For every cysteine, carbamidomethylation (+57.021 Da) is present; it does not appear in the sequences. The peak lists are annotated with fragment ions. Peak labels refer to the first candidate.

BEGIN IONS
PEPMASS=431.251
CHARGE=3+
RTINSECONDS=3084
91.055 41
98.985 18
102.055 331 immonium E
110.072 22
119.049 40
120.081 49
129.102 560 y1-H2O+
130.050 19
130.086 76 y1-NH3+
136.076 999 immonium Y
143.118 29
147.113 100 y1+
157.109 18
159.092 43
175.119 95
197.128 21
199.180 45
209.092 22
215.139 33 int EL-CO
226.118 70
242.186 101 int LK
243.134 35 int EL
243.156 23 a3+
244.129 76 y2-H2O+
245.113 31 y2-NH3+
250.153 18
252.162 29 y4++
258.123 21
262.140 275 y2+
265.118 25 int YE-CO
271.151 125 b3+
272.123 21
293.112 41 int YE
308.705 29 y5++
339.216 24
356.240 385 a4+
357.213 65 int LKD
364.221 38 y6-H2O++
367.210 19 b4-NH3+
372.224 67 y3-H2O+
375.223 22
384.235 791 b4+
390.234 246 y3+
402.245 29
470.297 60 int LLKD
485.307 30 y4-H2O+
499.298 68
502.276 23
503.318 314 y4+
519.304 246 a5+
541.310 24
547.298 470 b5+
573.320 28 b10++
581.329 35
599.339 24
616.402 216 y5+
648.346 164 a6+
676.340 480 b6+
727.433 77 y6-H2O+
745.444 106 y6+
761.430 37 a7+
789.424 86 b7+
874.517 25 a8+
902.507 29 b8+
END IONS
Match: RGGLYELLKDK
ID confidence: near certain
Mods: none
Elemental formula: C58H98N16O17
Calculated monoisotopic mass: 1290.7296 Da
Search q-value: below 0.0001
Observed mass: 1290.731 Da

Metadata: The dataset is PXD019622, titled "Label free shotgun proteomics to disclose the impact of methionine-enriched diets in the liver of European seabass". Taxon: Dicentrarchus labrax. Peptides were generated by digestion with trypsin. Spectrometer: Q Exactive.